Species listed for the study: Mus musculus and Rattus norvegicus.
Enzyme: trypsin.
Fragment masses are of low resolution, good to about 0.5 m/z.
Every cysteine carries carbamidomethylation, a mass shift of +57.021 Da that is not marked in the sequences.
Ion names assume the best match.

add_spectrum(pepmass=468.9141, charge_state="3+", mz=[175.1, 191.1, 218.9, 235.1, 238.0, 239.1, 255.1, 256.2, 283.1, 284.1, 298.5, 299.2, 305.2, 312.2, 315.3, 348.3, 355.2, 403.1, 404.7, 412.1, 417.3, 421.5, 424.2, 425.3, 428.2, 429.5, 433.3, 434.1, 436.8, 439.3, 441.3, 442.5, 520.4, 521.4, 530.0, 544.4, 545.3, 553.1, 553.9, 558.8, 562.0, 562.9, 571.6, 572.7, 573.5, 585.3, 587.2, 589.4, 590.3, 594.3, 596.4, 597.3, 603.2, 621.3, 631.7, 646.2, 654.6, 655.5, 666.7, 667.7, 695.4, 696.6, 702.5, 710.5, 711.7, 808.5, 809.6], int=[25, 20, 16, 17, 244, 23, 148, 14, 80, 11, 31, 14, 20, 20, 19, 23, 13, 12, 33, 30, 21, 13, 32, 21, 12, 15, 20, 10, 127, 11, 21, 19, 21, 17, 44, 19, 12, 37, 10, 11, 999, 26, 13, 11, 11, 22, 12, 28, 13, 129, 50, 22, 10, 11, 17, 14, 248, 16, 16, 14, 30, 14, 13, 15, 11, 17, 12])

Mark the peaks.
175.1 [y1 +R] | 596.4 [y4 +HFH] | 695.4 [y5 +V] | 348.3 [y5^2+] | 562.0 [y8^2+ +WQI] | 654.6 [y10^2+ +GK] | 436.8 [y10^3+] | 283.1 [b3 +D(-h2o)GK] | 597.3 [b5 +WQ] | 255.1 [a3] | 696.6 [y5 isotope]

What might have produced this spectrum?
D(-h2o)GKWQIVHFHR
P(correct): 0.90

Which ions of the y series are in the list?
y1, y4, y5, y8 and y10.